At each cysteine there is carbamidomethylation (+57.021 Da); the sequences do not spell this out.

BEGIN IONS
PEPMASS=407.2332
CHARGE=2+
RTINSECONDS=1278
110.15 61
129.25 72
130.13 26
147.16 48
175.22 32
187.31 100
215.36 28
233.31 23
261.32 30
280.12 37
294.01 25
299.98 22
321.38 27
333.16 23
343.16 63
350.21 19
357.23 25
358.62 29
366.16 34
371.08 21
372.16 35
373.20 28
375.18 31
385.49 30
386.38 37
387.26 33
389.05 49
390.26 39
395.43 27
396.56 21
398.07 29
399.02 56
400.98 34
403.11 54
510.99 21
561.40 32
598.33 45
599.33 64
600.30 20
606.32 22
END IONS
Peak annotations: y1 (175.22), y5 (599.33), b2 (215.36), a2 (187.31), y3 or b3 (343.16), prec-H2O++ (398.07), y5 13C (600.30)
Leading candidate: TLQQPAR
Chance of being right: 0.75
Not ruled out: none

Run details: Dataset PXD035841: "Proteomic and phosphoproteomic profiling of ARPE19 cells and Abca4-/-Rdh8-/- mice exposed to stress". Species in the dataset: Homo sapiens and Mus musculus. Retinas lysed in urea buffer, FASP trypsin digestion, C18 desalting; TiO2 phosphopeptide enrichment for phospho runs. Nano-LC on 50 cm PepMap C18, Orbitrap Fusion Lumos, data-dependent stepped HCD, label-free quantification. Protein cleavage by trypsin. Instrument and fragmentation method: Orbitrap Fusion Lumos, HCD. MS2 resolution: low (0.5 m/z tolerance).